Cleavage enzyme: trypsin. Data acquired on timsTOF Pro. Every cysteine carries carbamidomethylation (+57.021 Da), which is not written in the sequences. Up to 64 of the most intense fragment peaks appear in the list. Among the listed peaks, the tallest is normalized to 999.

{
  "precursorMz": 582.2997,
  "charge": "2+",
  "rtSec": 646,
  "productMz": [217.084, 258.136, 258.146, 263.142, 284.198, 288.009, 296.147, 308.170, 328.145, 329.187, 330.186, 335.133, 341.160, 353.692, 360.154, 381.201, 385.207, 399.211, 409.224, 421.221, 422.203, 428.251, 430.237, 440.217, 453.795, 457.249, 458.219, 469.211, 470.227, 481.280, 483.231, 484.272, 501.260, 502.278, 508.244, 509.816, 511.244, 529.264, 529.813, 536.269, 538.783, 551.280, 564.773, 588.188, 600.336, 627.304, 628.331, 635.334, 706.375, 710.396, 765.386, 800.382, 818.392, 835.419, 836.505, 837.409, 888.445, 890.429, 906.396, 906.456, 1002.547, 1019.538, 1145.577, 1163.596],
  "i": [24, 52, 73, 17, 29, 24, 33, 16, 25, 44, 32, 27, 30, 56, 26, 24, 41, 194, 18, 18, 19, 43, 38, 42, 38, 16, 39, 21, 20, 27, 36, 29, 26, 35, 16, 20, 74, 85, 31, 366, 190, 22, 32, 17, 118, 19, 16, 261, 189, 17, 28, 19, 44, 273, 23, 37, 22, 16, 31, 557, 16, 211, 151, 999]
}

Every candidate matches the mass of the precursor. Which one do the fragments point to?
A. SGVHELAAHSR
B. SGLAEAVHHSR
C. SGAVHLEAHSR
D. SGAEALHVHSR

Answer B: SGLAEAVHHSR.

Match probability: 99%
Assigned peaks: b3 (258.146), int AVH (308.170), b4 (329.187), y6++ (353.692), y3-H2O (381.201), int LAEA (385.207), y3 (399.211), b5-H2O (440.217), b5 (458.219), b6 (529.264), y4 (536.269), y10++ (538.783), a7 (600.336), b7 (628.331), y5 (635.334), y6 (706.375), b8 (765.386), y7-NH3 (818.392), y7 (835.419), y8-H2O (888.445), y8 (906.456), y9 (1019.538), precursor (1163.596)